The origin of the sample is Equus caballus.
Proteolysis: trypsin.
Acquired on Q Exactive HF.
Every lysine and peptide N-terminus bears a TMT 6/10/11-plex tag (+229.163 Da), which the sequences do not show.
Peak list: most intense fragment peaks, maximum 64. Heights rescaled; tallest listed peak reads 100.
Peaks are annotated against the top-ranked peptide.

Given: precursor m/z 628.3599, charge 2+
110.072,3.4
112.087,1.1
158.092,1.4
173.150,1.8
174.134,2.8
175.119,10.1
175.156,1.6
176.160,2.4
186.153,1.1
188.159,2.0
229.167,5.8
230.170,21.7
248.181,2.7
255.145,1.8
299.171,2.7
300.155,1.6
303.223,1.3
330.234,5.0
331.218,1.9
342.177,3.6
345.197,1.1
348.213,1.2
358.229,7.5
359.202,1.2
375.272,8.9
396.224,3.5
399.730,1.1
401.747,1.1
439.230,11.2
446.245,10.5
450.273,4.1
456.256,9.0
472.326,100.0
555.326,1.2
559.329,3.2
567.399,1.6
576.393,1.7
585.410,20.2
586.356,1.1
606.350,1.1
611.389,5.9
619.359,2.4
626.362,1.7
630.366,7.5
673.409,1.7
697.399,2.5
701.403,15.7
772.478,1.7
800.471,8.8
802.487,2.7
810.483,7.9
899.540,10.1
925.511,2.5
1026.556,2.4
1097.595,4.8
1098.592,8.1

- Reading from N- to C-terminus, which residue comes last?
  It is arginine (R).

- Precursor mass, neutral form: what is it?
  (m/z − 1.00728) × 2 = 1254.705 Da.

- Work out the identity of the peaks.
  175.119  y1
359.202  y3
456.256  y4
555.326  y5
626.362  y6
697.399  y7
810.483  y8
925.511  y9
331.218  b1
446.245  b2
559.329  b3
630.366  b4
701.403  b5
800.471  b6
158.092  y1-NH3
342.177  y3-NH3
439.230  y4-NH3
303.223  a1
673.409  a5
772.478  a6
619.359  prec-H2O++
300.155  internal-DLA
112.087  imm(R-NH3)
230.170  cleaved tag

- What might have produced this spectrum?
  TDLAAVPPSR
How sure: secure

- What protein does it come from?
  Isovaleryl-CoA dehydrogenase, mitochondrial (IVD, A0A5F5PP93), residues 214 to 223.

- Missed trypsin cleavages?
  No missed sites.

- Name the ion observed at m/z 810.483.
  m/z 810.483 = y8; the last 8 residues (LAAVPPSR), charge 1+.